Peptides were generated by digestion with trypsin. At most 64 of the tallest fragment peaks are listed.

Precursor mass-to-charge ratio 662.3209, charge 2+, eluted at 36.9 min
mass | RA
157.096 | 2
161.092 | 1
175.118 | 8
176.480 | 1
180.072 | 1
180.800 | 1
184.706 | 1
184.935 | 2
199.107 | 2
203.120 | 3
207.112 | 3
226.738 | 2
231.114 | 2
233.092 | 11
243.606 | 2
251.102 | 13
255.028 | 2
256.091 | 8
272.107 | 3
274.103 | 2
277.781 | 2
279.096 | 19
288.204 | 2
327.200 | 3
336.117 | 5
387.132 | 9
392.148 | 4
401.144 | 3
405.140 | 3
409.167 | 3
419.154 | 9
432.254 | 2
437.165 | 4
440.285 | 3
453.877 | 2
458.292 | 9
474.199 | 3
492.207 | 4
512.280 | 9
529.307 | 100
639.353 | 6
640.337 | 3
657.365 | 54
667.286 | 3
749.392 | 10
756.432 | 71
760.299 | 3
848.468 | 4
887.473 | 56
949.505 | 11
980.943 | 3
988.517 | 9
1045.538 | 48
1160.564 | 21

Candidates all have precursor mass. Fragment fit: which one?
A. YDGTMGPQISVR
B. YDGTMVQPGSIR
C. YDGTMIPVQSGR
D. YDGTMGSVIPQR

B fits best.

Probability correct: 99%
Peaks accounted for:
  175.118 y1+
  203.120 internal MV-CO
  231.114 internal MV
  251.102 a2+
  256.091 internal DGT-H2O
  274.103 internal DGT
  279.096 b2+
  288.204 y2+
  336.117 b3+
  405.140 internal DGTM
  409.167 a4+
  419.154 b4-H2O+
  432.254 y4+
  437.165 b4+
  512.280 y5-NH3+
  529.307 y5+
  639.353 y6-H2O+
  640.337 y6-NH3+
  657.365 y6+
  756.432 y7+
  887.473 y8+
  988.517 y9+
  1045.538 y10+
  1160.564 y11+